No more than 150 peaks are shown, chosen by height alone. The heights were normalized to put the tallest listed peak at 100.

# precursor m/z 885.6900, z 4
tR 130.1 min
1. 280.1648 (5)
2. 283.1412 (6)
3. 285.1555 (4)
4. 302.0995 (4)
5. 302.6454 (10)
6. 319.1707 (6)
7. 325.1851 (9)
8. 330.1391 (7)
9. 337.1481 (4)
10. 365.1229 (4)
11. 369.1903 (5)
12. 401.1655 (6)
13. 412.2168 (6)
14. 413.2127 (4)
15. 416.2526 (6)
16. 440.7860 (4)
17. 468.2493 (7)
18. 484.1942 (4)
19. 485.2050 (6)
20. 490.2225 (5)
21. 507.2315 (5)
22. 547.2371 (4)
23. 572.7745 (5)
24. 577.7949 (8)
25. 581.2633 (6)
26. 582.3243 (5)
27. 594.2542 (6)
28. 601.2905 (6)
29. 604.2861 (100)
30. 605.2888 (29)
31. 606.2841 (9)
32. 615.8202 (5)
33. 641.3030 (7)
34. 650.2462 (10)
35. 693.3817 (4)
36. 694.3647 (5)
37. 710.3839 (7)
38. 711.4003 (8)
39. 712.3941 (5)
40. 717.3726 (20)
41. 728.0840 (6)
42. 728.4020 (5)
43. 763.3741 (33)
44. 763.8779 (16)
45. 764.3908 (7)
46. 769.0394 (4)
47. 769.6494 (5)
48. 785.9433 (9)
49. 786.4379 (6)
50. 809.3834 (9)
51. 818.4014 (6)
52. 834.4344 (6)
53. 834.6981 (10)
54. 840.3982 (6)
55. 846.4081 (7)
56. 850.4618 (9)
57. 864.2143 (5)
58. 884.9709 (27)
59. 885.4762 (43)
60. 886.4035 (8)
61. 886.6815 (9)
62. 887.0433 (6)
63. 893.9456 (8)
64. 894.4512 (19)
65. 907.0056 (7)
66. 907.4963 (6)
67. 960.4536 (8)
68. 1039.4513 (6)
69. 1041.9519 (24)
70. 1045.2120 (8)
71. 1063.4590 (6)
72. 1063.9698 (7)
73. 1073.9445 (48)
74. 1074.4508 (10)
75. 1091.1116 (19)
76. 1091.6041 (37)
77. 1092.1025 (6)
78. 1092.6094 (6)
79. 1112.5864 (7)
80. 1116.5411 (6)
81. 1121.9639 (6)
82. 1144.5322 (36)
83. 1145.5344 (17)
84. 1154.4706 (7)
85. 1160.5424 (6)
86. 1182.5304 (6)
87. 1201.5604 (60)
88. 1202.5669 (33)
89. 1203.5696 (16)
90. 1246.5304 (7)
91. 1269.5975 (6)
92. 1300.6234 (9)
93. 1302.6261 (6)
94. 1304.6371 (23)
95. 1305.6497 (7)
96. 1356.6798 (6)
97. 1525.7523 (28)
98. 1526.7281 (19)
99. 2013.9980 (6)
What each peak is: 283.1412 -> int. QPG; 285.1555 -> int. GAVG; 302.6454 -> y_6++; 319.1707 -> y_3; 325.1851 -> int. VQP; 330.1391 -> b_3; 507.2315 -> y_5; 572.7745 -> y_11++; 594.2542 -> b_5; 601.2905 -> y_12++; 604.2861 -> y_6; 605.2888 -> y_6 13C; 717.3726 -> y_7; 763.3741 -> y_16++; 763.8779 -> y_16++ 13C; 818.4014 -> y_17-H2O++; 846.4081 -> y_8; 894.4512 -> b_17++; 960.4536 -> y_9; 1144.5322 -> y_11; 1145.5344 -> y_11 13C; 1160.5424 -> y_24-NH3++; 1201.5604 -> y_12; 1202.5669 -> y_12 13C; 1203.5696 -> y_12 13C2; 1300.6234 -> y_13; 1304.6371 -> b_12; 1305.6497 -> b_12 13C; 1525.7523 -> y_16
Call: SQNYTPKPTVSTPTVN[+0.9840]AVQPGAVGPSNELPGMSGR (0.50); SQNYTPKPTVSTPTVNAVQ[+0.9840]PGAVGPSNELPGMSGR (0.25); SQNYTPKPTVSTPTVNAVQPGAVGPSNELPGMSGR isolated at M+1 (0.15)
Taxon: Homo sapiens

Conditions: Organism of origin: Homo sapiens. Sequential extraction of vein tissue: 0.5 M NaCl, 0.08% SDS, 4 M guanidine hydrochloride; in-solution tryptic digest; nanoLC-MS/MS on Q Exactive Plus, data-dependent acquisition. Experimental condition: material: saphenous vein tissue; clinical group: normal saphenous vein; extract: 4 M guanidine hydrochloride extract. The data were collected using HCD fragmentation.